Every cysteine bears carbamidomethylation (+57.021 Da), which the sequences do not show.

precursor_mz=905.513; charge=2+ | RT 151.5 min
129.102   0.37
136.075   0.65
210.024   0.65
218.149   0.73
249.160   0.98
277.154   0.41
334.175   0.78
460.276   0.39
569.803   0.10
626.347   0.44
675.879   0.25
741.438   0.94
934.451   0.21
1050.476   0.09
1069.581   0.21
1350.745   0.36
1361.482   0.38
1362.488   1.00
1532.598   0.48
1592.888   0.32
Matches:
- FRQPVLPGDQLVLEAK (90%)
PTMs: none
Explained intensity: 42%
Protein: 3-hydroxyacyl-[acyl-carrier-protein] dehydratase FabZ (fabZ, Q88MG9)
Residues: 97-112
Peak annotations: 129.102 [y1-H2O+], 218.149 [y2+], 460.276 [y4+], 569.803 [b10++], 626.347 [b11++], 675.879 [b12++], 741.438 [b6+], 1069.581 [y10+], 1350.745 [b12+], 1592.888 [b14+]

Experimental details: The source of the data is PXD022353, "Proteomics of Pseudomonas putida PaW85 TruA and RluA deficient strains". This one is from Pseudomonas putida KT2440. Proteins were proteolysed with trypsin. Tandem mass spectra were obtained on LTQ Orbitrap XL.